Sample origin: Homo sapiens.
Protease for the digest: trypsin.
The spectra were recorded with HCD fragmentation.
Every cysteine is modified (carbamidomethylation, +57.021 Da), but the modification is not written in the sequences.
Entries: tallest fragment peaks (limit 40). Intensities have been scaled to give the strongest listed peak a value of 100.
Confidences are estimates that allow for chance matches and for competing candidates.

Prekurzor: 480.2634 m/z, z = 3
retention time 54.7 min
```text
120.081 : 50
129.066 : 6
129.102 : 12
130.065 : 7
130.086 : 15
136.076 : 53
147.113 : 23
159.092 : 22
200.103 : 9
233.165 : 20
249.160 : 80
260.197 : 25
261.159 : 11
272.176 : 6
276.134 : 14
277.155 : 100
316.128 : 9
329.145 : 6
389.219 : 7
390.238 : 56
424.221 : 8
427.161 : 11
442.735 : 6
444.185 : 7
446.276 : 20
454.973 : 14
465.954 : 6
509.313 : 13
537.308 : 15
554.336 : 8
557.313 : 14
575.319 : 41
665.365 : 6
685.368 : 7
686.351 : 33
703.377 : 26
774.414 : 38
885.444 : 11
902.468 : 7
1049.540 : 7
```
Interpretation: LYLFQAQEWLK
Reliability: 99%
Runners-up: none
Chemical formula: C71H103N15O17; Theoretical neutral mass: 1437.7656 Da; Matched intensity: 93%; Bonds covered: 9 of 10; Protein: Integral membrane protein GPR180 (GPR180, Q86V85); Taxon: Homo sapiens
Matched peaks: 120.081 imm F, 129.102 y1-18, 130.086 y1-17, 136.076 imm Y, 147.113 y1, 159.092 imm W, 200.103 int QA, 233.165 int LF-28, 249.160 a2, 260.197 y2, 261.159 int LF, 276.134 int FQ, 277.155 b2, 316.128 int EW, 329.145 int AQE, 389.219 int LFQ, 390.238 b3, 424.221 int YLF, 442.735 y7-18^2+, 444.185 int QEW, 446.276 y3, 509.313 a4, 537.308 b4, 557.313 y4-18, 575.319 y4, 665.365 b5, 685.368 y5-18, 686.351 y5-17, 703.377 y5, 774.414 y6, 885.444 y7-17, 902.468 y7, 1049.540 y8